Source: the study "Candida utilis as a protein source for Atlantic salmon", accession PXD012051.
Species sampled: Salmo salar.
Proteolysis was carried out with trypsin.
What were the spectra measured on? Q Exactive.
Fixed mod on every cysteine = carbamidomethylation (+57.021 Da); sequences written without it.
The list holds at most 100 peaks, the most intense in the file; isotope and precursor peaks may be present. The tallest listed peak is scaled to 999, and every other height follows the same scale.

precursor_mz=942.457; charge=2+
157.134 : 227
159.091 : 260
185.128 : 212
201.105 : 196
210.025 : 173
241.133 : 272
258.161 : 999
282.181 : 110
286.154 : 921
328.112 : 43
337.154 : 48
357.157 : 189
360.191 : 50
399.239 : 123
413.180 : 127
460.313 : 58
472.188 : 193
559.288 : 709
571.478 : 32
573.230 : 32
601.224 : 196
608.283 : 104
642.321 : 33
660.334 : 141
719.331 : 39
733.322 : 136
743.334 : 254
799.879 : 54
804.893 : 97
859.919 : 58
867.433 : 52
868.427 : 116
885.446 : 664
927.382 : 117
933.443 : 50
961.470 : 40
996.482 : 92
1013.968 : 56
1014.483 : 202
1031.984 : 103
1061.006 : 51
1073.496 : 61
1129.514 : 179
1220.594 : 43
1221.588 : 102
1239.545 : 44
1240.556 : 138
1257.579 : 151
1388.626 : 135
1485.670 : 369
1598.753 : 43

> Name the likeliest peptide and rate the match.
WVLPMQDEPQTPWEK
Assignment confidence: 0.99
Competing matches: none close

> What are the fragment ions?
immonium W at 159.09 | a2 at 258.16 | b2 at 286.15 | PMQ internal at 357.16 | b3 at 399.24 | PWE internal at 413.18 | PMQD internal at 472.19 | y4 at 559.29 | PMQDE internal at 601.22 | y5-H2O at 642.32 | y5 at 660.33 | y12++ at 743.33 | y13++ at 799.88 | y7-H2O at 867.43 | y7-NH3 at 868.43 | y7 at 885.45 | precursor-H2O++ at 933.44 | y8-H2O at 996.48 | y8 at 1014.48 | y9 at 1129.51 | y10-NH3 at 1240.56 | y10 at 1257.58 | y11 at 1388.63 | y12 at 1485.67 | y13 at 1598.75

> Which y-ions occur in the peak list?
y4, y5, y7, y8, y9, y10, y11, y12 and y13.

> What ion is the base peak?
The m/z 258.161 peak is a2, meaning the first 2 residues (WV), charge 1+, minus CO.